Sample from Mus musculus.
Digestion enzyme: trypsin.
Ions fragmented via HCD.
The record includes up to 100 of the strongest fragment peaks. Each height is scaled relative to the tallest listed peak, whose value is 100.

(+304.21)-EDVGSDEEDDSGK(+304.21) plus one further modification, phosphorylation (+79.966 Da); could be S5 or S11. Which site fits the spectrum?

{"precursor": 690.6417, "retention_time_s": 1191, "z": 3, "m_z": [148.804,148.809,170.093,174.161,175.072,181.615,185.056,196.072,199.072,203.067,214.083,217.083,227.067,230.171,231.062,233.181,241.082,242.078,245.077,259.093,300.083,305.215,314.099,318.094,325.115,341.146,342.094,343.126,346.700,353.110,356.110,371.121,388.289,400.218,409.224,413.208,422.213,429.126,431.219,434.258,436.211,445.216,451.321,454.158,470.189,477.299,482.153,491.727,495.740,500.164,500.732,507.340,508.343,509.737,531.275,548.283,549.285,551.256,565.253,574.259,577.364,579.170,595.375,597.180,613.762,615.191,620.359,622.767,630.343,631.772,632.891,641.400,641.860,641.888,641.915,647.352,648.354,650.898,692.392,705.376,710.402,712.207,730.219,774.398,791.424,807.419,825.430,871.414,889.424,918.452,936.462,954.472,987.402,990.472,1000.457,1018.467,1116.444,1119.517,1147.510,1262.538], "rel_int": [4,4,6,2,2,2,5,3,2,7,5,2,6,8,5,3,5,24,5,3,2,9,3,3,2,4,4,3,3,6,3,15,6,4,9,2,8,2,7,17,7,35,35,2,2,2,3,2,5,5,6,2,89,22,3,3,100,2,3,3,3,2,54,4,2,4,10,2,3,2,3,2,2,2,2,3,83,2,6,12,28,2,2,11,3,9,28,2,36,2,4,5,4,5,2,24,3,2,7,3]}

Site = S5; peptide = (+304.21)-EDVGS(+79.97)DEEDDSGK(+304.21). y3 at 595.375, y4 at 710.402 and y5 at 825.430 can be explained by S5 but not by S11.

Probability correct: 99%
Fragment ions: 549.285 = b2, 508.343 = y2, 648.354 = b3, 595.375 = y3, 889.424 = b6-98, 451.321 = y1, 825.430 = y5, 710.402 = y4, 1018.467 = b7-98, 434.258 = b1, 705.376 = b4, 774.398 = b5-98, 620.359 = a3, 305.215 = whole tag, 807.419 = y5-18, 203.067 = DS internal, 1147.510 = b8-98, 692.392 = y4-18, 227.067 = DE-18 internal, 185.056 = DS-18 internal, 954.472 = y6, 231.062 = DD internal, 241.082 = EE-18 internal, 245.077 = DE internal, 987.402 = b6, 936.462 = y6-18, 577.364 = y3-18, 630.343 = b3-18, 346.700 = y4-18^2+, 259.093 = EE internal, 531.275 = b2-18, 1262.538 = b9-98, 1116.444 = b7, 318.094 = DDS internal, 175.072 = DS-28 internal, 300.083 = DDS-18 internal, 217.083 = DE-28 internal